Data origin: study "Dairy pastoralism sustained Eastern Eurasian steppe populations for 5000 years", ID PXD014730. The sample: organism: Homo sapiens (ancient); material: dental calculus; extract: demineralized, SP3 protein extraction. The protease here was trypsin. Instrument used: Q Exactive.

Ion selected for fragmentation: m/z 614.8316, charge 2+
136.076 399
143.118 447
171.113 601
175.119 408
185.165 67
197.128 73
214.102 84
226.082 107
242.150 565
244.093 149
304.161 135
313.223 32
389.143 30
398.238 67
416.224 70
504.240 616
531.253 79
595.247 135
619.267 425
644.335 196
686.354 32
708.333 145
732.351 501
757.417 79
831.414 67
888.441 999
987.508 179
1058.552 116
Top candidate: VAAVGVIDAEER (0.99)
Modified residues: none | Molecular formula: C52H89N15O19 | Monoisotopic mass: 1227.6459 Da | Precursor error: +2.2 ppm | Intensity explained: 75% | Bond coverage: 9 of 11 | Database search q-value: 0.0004 | Neutral mass: 1227.649 Da
Fragment matches: 888.44 [y8]; 504.24 [y4]; 171.11 [b2]; 242.15 [b3]; 732.35 [y6]; 143.12 [a2]; 619.27 [y5]; 175.12 [y1]; 987.51 [y9]; 304.16 [y2]; 1058.55 [y10]; 398.24 [b5]; 831.41 [y7]